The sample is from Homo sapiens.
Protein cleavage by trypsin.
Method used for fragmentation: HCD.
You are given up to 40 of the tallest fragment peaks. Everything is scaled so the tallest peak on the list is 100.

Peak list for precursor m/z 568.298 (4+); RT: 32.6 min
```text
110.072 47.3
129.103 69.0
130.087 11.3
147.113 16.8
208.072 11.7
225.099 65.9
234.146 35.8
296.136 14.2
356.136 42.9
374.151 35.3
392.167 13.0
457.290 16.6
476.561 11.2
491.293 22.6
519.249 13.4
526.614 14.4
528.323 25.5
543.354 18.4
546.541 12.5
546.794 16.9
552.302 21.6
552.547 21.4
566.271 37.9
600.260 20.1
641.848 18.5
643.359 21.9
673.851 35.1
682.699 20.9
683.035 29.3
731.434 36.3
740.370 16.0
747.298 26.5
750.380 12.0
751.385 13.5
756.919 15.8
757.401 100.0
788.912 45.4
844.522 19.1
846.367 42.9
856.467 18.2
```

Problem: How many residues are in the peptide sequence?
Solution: Its length is 21 residues.

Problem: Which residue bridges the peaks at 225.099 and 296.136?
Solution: Difference 71.037, in line with alanine (A) (residue mass 71.037).

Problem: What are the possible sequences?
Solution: SHANGVKPDVM[+15.9949]HHISTPLVSK
Match confidence: 99%
Alternatives: none

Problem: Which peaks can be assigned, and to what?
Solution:
757.401 → precursor(3+)
129.103 → y_1-H2O
225.099 → b_2
110.072 → imm. H
788.912 → y_14(2+)
566.271 → b_6
731.434 → y_7
234.146 → y_2
683.035 → y_19(3+) iso1
491.293 → y_9(2+)
552.302 → precursor-CH4SO(4+)
682.699 → y_19(3+)
844.522 → y_8
543.354 → y_5
546.794 → y_20(4+) iso1
147.113 → y_1
756.919 → y_14-CH4SO(2+)
296.136 → b_3
392.167 → b_4-H2O
546.541 → y_20(4+)
130.087 → y_1-NH3